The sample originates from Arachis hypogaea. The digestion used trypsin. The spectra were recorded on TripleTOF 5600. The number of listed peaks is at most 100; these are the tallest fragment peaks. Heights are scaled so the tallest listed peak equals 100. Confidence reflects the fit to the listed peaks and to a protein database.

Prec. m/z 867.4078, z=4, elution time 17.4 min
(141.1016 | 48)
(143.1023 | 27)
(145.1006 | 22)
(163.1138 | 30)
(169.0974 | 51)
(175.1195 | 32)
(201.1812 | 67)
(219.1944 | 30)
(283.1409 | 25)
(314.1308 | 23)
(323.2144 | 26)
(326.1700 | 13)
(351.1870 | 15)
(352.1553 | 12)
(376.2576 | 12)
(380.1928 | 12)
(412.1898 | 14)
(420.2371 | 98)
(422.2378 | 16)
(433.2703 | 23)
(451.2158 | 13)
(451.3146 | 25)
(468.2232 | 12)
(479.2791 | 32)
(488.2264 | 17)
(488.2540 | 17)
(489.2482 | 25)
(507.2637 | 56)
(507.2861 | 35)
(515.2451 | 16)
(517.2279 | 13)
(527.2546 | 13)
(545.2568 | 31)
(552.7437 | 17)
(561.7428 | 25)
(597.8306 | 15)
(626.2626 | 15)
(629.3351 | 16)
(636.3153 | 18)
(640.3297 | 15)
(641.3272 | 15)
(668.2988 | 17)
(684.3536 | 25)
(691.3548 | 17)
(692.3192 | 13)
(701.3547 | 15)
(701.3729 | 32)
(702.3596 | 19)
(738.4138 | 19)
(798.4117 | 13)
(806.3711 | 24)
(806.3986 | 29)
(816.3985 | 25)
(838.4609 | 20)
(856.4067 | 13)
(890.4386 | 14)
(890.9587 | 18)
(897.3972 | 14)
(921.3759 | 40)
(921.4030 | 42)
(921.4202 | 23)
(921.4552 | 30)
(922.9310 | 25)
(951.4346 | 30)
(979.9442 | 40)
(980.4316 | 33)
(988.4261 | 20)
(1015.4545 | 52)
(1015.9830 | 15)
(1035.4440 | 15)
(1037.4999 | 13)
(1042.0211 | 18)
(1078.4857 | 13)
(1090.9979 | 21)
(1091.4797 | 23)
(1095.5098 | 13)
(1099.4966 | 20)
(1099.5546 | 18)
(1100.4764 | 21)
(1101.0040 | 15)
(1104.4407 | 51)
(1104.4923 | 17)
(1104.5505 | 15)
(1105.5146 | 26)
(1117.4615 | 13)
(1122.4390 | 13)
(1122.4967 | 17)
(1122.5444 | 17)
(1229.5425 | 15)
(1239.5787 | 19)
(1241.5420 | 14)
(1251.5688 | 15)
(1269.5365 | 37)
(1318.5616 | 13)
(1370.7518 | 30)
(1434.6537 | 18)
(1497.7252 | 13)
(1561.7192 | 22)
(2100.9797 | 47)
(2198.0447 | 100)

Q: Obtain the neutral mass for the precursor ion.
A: Computed: 3465.602 Da. Method: (m/z − 1.00728) × 4.

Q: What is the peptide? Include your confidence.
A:
1) (itraq8)-DSPSDDNSFPAAGGPANQVAFEGDDGRPSER, firm, 99%

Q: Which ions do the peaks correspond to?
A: y1 +R (175.1195), y4 +PSE (488.2540), y6 +GR (701.3729), y6^2+ (351.1870), y7 +D (816.3985), y9 +GD (988.4261), y12^2+ +AFE (668.2988), y13 +V (1434.6537), y17^2+ (922.9310), y18^2+ +G (951.4346), y19^2+ +G (979.9442), y20^2+ +A (1015.4545), y21 +A (2100.9797), y22 +P (2198.0447), y22^2+ (1099.4966), b1 +(itraq8)-D (420.2371), b2 +S (507.2637), b4 +PS (691.3548), b5 +D (806.3711), b6 +D (921.4030), b7 +N (1035.4440), b8 +S (1122.4967), b9 +F (1269.5365), y6-17 (684.3536), y10-17 (1100.4764), y12-17 (1318.5616), y22-17^2+ (1090.9979), b8-18 (1104.4923), a2 (479.2791), int. PAN (283.1409), int. PSE (314.1308)

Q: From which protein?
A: Hyaluronan/mRNA-binding protein domain-containing protein (Ahy_A09g045974, A0A445BNJ1), residues 100 to 130.

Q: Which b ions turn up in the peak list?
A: b1, b2, b4, b5, b6, b7, b8 and b9.

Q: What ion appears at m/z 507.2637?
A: Peak m/z 507.2637 -> b2: the first 2 residues (DS), charge 1+.

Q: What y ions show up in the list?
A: y1, y4, y6, y7, y9, y12, y13, y17, y18, y19, y20, y21 and y22.